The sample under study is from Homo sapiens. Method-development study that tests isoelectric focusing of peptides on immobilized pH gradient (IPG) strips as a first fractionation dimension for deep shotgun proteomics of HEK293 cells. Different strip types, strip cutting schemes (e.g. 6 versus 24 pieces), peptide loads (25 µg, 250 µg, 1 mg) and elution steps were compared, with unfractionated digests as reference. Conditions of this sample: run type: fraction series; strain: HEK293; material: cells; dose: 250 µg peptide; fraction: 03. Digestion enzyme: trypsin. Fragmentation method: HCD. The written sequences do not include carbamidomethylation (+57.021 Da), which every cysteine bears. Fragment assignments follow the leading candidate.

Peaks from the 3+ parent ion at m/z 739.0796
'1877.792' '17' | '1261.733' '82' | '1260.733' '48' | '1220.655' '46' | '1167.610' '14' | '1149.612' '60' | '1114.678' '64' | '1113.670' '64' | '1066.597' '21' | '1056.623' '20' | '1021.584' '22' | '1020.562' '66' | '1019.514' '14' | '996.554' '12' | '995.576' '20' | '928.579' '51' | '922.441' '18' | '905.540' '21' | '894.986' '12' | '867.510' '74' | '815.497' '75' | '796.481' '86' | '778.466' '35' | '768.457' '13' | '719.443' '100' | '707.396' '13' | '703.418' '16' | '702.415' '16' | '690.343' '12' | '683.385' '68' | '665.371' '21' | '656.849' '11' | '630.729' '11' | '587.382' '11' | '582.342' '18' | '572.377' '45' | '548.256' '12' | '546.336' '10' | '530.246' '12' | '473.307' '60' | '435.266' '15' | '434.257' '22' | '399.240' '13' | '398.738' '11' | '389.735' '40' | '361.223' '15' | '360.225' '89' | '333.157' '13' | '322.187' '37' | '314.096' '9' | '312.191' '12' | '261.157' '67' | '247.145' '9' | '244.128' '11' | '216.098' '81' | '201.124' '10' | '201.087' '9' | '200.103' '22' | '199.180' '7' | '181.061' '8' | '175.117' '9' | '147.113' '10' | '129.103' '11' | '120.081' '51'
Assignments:
  147.113 y1 +K
  261.157 y2 +N
  360.225 y3 +V
  473.307 y4 +I
  572.377 y5 +V
  719.443 y6 +F
  905.540 y8 +SV
  1020.562 y9 +D
  1149.612 y10 +E
  1220.655 y11 +A
  322.187 b3 +LHA
  435.266 b4 +L
  582.342 b5 +F
  683.385 b6 +T
  796.481 b7 +L
  398.738 b7²⁺
  867.510 b8 +A
  434.257 b8²⁺
  995.576 b9 +Q
  1066.597 b10 +A
  129.103 y1-H2O
  244.128 y2-NH3
  702.415 y6-NH3
  665.371 b6-H2O
  778.466 b7-H2O
  389.735 b7-H2O²⁺
  690.343 b13-H2O²⁺
  200.103 internal AQ
  201.087 internal AE
  247.145 internal VF
  120.081 imm(F)
Assignment: LHALFTLAQAEDSVFVIVNK
Probability: 0.99
Modified residues: none
Theoretical neutral mass: 2214.2049 Da
Precursor error: +5.5 ppm
Matched intensity: 59%
Bonds covered: 16 of 19
Source protein: WD repeat-containing protein 75 (WDR75, Q8IWA0)
Position in protein: 102-121
Taxon: Homo sapiens
Neutral mass: 2214.217 Da